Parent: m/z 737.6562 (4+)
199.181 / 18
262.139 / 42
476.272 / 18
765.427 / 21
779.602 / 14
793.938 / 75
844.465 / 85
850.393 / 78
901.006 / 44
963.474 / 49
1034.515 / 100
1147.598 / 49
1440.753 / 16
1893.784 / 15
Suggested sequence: KSQYLDDIAILTGGTVIREEVGLTLDK
Est. probability: 90%
Mods: none | Calculated mass: 2946.5914 Da | Mass error: +1.5 ppm | Explained intensity: 90% | Backbone bonds with an ion: 9 of 26 | Order not fixed by the main ion series: K1-D7, G14-L23, T24-L25, D26-K27
Identified fragments: y2+ = 262.139, y4+ = 476.272, y14++ = 765.427, y15++ = 793.938, y16++ = 844.465, b7+ = 850.393, y17++ = 901.006, b8+ = 963.474, b9+ = 1034.515, b10+ = 1147.598

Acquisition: The material is from Cajanus cajan. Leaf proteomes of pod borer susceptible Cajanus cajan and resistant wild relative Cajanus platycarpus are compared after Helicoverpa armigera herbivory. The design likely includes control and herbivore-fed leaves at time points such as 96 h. Sample details: material: leaf. The digest was prepared with trypsin. What were the spectra measured on? Q Exactive HF.